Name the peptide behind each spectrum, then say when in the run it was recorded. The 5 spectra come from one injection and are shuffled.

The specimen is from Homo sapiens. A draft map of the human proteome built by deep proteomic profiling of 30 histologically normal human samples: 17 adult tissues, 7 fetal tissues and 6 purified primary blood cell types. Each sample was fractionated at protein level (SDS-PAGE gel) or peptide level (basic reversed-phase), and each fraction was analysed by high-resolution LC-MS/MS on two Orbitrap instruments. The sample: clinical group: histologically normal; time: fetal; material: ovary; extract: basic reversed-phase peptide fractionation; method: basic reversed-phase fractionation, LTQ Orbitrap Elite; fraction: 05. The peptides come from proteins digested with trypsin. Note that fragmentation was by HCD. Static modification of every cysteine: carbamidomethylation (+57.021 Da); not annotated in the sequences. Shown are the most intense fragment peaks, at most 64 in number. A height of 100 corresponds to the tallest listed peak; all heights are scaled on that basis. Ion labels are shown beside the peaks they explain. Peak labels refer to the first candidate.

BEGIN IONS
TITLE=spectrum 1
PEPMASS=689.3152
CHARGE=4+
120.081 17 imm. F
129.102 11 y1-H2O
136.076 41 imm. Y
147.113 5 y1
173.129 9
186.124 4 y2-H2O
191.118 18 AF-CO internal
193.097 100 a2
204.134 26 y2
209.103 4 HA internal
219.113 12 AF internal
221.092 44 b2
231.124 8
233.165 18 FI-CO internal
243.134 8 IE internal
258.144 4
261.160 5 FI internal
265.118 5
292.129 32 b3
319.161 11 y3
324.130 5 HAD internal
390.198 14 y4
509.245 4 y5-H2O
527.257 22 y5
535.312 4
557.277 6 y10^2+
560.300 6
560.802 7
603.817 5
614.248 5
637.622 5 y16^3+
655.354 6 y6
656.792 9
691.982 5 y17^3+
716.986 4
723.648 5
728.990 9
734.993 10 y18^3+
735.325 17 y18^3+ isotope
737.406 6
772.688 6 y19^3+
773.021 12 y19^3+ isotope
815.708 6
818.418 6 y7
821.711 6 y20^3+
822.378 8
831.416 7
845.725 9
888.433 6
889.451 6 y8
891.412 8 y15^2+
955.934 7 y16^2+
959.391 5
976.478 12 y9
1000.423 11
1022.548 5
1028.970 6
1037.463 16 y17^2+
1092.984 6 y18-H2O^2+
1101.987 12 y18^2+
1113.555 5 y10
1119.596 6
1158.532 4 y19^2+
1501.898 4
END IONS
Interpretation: GYAFIEYEHERDMHSAYKHADGK (confidence 99%)
Recorded at 35.4 min

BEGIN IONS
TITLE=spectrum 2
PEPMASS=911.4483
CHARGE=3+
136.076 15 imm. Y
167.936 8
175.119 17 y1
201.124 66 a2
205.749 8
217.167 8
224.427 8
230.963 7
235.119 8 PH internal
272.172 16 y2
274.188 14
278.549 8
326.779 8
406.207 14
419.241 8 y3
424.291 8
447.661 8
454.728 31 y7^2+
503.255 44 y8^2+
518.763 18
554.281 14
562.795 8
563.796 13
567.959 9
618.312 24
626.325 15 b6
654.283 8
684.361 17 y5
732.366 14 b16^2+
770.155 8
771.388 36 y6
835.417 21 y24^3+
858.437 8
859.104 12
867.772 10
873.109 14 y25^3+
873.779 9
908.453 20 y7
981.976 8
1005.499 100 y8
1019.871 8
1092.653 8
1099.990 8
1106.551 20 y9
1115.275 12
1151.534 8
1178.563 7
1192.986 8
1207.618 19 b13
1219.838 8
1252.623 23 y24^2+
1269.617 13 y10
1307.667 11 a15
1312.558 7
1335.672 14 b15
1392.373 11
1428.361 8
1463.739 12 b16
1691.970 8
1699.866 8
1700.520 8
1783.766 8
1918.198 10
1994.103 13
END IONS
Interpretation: DLPSGRPGTTGPAGAQYTPHSHQFPR (confidence 99%)
Recorded at 33.1 min

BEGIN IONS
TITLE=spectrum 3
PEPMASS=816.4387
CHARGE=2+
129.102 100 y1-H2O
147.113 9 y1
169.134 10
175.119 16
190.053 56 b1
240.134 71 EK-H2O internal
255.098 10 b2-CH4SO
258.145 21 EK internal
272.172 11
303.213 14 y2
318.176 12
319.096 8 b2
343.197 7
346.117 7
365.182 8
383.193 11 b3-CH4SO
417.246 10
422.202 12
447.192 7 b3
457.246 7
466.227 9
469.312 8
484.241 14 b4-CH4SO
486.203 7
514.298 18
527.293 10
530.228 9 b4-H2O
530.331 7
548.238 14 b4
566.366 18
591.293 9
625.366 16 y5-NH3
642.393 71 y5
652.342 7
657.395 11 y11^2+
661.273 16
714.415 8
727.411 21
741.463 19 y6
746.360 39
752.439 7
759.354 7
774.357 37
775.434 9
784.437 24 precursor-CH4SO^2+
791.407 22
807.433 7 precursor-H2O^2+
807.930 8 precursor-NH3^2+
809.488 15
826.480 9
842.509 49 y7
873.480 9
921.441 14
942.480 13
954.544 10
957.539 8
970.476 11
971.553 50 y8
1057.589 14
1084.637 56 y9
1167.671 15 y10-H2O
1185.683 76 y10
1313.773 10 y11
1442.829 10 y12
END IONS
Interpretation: (ac)-M(ox)EKTLETVPLERK (confidence 99%)
Recorded at 37.0 min

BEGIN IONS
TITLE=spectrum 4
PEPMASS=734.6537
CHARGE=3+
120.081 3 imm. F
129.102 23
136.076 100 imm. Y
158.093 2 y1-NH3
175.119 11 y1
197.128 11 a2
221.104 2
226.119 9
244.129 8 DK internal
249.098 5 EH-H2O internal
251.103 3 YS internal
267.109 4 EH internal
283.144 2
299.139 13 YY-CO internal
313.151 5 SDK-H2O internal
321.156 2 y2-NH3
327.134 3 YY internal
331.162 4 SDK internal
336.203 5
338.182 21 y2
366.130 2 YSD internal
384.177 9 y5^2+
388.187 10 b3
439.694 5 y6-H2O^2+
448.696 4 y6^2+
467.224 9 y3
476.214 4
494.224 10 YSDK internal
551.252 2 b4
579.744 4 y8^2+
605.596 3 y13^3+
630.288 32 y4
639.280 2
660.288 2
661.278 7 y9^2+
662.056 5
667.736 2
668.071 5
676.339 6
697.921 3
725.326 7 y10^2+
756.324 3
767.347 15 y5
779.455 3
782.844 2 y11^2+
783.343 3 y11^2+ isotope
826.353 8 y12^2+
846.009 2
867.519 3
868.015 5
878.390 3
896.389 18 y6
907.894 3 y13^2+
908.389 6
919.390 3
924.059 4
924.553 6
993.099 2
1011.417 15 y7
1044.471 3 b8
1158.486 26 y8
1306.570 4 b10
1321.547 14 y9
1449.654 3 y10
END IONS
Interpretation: (pyro)-QIYYSDKYFDEHYEYR (confidence 99%)
Recorded at 56.1 min

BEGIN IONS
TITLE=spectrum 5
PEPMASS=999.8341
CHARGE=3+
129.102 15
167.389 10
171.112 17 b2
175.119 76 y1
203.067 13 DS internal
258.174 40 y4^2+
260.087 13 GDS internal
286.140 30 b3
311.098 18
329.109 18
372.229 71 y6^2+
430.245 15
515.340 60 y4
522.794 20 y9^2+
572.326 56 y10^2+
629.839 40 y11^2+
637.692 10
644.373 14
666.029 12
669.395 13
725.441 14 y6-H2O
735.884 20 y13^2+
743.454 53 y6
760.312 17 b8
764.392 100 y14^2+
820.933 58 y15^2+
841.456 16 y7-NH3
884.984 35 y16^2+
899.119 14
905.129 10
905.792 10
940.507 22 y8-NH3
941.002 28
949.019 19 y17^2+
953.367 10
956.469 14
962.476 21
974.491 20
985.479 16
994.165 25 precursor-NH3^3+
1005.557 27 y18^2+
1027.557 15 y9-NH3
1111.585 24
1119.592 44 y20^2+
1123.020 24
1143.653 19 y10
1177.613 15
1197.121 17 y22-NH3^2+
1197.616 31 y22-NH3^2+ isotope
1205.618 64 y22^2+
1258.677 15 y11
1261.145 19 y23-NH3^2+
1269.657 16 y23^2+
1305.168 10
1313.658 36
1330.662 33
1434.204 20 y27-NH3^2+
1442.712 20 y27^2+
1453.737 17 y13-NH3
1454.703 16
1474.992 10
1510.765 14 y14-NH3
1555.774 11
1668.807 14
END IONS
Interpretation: IGDSSQGDNNLQKLGPDDVSVDIDAIRR (confidence 99%)
Recorded at 55.5 min